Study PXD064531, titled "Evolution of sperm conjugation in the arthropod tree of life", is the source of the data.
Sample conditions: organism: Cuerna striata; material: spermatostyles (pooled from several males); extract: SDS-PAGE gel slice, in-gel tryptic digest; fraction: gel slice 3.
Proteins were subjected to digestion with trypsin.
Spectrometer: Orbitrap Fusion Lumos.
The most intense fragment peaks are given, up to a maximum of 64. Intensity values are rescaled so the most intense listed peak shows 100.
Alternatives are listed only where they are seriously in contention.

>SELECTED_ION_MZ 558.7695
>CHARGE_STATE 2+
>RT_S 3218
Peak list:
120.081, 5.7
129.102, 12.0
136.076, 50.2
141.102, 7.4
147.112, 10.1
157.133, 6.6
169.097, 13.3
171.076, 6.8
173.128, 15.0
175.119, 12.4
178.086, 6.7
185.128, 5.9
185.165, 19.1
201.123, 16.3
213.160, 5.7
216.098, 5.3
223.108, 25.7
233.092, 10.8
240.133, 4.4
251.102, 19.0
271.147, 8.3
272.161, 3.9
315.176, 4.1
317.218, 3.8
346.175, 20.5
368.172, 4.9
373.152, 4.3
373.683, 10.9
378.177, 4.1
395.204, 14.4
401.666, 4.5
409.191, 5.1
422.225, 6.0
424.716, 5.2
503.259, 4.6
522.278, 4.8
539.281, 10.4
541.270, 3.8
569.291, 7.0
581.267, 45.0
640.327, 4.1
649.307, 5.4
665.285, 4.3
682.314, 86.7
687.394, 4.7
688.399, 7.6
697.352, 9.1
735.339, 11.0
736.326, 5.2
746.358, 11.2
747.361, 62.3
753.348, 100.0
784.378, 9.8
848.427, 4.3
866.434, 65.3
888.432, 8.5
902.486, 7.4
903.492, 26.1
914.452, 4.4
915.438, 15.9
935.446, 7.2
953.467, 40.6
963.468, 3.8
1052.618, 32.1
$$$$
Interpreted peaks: y1+ +R 175.12; y3+ +YG 395.20; y5+ +GE 581.27; y6+ +T 682.31; y7+ +A 753.35; y8+ +L 866.43; y9+ +S 953.47; b2+ +YS 251.10; y3-NH3+ 378.18; y6-NH3+ 665.29; y7-H2O+ 735.34; y7-NH3+ 736.33; y7-H2O++ 368.17; y8-H2O+ 848.43; y8-H2O++ 424.72; b2-H2O+ 233.09; b3-H2O+ 346.18; a2+ 223.11; int LA-CO 157.13; int SL-CO 173.13; int LA 185.13; int SL 201.12; int SLA 272.16; Y immonium 136.08
Proposed peptides: {"YSLATGEYGR": "very high"}
Chemical formula: C49H73N13O17; Calculated monoisotopic mass: 1115.5247 Da; Share of listed intensity explained: 59%; Bonds covered: 7 of 9; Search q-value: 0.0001; Measured neutral mass: 1115.524 Da; Stretches of unproven order: G6-E7, Y8-G9